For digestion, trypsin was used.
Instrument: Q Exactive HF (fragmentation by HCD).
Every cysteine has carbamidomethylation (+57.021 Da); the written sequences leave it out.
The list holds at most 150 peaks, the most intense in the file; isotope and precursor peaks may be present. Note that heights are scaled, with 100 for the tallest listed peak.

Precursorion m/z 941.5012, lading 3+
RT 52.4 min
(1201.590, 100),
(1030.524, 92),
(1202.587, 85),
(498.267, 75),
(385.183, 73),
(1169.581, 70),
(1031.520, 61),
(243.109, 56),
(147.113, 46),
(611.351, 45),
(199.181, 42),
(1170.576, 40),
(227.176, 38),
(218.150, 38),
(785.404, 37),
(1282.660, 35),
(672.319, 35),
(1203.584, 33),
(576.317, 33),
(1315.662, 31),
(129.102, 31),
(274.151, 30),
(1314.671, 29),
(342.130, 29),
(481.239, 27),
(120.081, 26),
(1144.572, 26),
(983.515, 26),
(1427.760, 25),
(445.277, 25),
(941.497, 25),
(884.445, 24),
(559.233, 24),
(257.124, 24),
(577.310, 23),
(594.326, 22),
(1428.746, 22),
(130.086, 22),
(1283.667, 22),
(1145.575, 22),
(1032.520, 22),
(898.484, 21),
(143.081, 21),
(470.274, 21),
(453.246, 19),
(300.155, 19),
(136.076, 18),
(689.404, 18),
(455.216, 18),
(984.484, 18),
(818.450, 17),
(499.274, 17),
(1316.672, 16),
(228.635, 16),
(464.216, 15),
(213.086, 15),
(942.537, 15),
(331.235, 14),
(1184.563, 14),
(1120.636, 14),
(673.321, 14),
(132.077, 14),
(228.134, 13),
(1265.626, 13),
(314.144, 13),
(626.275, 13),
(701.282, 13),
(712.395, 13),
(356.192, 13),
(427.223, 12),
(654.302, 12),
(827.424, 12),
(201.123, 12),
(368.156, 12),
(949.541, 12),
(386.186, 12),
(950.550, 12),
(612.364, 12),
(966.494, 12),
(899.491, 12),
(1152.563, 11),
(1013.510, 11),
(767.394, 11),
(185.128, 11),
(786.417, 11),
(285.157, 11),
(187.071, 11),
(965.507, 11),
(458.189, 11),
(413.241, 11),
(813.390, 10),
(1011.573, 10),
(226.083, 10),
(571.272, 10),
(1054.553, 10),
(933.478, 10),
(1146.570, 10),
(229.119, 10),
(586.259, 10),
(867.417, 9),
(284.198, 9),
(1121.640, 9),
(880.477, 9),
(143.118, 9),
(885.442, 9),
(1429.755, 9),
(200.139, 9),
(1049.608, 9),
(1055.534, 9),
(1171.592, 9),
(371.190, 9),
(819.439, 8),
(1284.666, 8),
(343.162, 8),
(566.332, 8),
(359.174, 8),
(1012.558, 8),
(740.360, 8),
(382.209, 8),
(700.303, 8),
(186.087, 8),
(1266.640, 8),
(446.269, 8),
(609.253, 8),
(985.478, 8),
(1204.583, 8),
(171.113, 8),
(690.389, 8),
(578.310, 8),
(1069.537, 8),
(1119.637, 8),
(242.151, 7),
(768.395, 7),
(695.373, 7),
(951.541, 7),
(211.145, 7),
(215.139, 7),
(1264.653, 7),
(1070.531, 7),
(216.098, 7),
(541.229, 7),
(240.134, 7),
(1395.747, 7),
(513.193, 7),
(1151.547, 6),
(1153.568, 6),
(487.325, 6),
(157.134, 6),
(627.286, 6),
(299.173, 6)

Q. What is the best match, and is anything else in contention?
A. AANQILTDGVADLILLGNPDEIMNLAK
Confidence: 0.99

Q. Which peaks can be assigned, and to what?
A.
* 147.113 = y1
* 218.150 = y2
* 331.235 = y3
* 445.277 = y4
* 576.317 = y5
* 689.404 = y6
* 818.450 = y7
* 933.478 = y8
* 1030.524 = y9
* 1144.572 = y10
* 1201.590 = y11
* 1314.671 = y12
* 1427.760 = y13
* 143.081 = b2
* 257.124 = b3
* 385.183 = b4
* 498.267 = b5
* 611.351 = b6
* 712.395 = b7
* 827.424 = b8
* 884.445 = b9
* 983.515 = b10
* 1054.553 = b11
* 1169.581 = b12
* 1282.660 = b13
* 1395.747 = b14
* 129.102 = y1-H2O
* 130.086 = y1-NH3
* 200.139 = y2-H2O
* 201.123 = y2-NH3
* 1184.563 = y11-NH3
* 368.156 = b4-NH3
* 481.239 = b5-NH3
* 594.326 = b6-NH3
* 695.373 = b7-NH3
* 867.417 = b9-NH3
* 965.507 = b10-H2O
* 966.494 = b10-NH3
* 1152.563 = b12-NH3
* 1264.653 = b13-H2O
* 1265.626 = b13-NH3
* 470.274 = a5
* 143.118 = int VA-CO
* 157.134 = int LA-CO
* 171.113 = int VA
* 185.128 = int LA
* 186.087 = int AN
* 187.071 = int AD
* 199.181 = int IL-CO
* 213.086 = int PD
* 215.139 = int LT
* 227.176 = int IL
* 228.134 = int NL
* 229.119 = int DL
* 242.151 = int QI
* 243.109 = int NQ
* 284.198 = int LLG
* 285.157 = int LGN
* 299.173 = int NLA
* 300.155 = int ADL
* 314.144 = int ANQ
* 342.130 = int PDE
* 343.162 = int DGVA
* 356.192 = int NQI
* 359.174 = int IMN
* 382.209 = int LGNP
* 413.241 = int ADLI
* 455.216 = int PDEI
* 586.259 = int PDEIM
* 386.186 = b4+i
* 499.274 = b5+i
* 885.442 = b9+i
* 1031.520 = y9+i
* 1032.520 = y9+2i
* 1145.575 = y10+i
* 1146.570 = y10+2i
* 1153.568 = b12-NH3+i
* 1170.576 = b12+i
* 1202.587 = y11+i
* 1203.584 = y11+2i
* 1204.583 = y11+3i
* 1266.640 = b13-NH3+i
* 1283.667 = b13+i
* 1284.666 = b13+2i

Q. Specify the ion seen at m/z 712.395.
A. mz=712.395; ion=b7; description=the first 7 residues (AANQILT), charge 1+

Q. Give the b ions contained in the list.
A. b2, b3, b4, b5, b6, b7, b8, b9, b10, b11, b12, b13 and b14.

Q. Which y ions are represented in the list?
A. y1, y2, y3, y4, y5, y6, y7, y8, y9, y10, y11, y12 and y13.